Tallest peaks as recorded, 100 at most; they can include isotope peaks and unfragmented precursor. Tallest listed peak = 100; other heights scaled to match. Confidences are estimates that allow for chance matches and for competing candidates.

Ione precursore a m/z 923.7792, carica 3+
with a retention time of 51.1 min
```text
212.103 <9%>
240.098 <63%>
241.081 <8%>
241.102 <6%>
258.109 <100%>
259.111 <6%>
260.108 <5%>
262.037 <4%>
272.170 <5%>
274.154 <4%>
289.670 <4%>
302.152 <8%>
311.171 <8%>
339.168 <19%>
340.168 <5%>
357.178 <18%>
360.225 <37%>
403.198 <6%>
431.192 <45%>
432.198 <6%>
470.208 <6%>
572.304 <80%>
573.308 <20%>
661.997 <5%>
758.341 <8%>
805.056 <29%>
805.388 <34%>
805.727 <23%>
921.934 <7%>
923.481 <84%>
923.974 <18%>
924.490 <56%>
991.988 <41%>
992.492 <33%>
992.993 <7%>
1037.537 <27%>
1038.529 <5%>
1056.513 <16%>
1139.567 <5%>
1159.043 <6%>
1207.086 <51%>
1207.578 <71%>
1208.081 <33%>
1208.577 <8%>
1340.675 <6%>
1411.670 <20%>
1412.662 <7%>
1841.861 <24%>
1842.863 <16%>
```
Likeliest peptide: EQVPGFEPTEEVSTTTPPRDPN[Deamidated]GGVK (90%)
Elemental formula: C119H185N31O45
Intensity explained: 72%
Source protein: ATP-dependent RNA helicase RhlE (rhlE, Q1D1U1)
Location: 372-397
Observed mass: 2768.316 Da
Order taken from the database: E1-Q2, P4-F6, P8-S13, P17-D20, P21-N22, G23-K26
Annotated peaks: 240.098 b2-H2O | 241.081 b2-NH3 | 241.102 b2-H2O 13C | 258.109 b2 | 259.111 b2 13C | 302.152 PGF internal | 339.168 b3-H2O | 340.168 b3-H2O 13C | 357.178 b3 | 360.225 y4 | 431.192 PGFE internal | 432.198 PGFE internal 13C | 572.304 y6 | 573.308 y6 13C | 805.056 y23^3 | 805.388 y23^3 13C | 805.727 y23^3 13C2 | 991.988 y19^2 | 992.492 y19^2 13C | 992.993 y19^2 13C2 | 1037.537 y10 | 1056.513 y20^2 | 1207.086 y23^2 | 1207.578 y23^2 13C | 1208.081 y23^2 13C2 | 1208.577 y23^2 13C3 | 1340.675 y13

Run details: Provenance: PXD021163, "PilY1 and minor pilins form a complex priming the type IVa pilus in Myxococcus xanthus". The sample was taken from Myxococcus xanthus DK 1622. Recorded for this sample: strain: DK1622 derivative. Protein cleavage by trypsin. Data acquired on Q Exactive.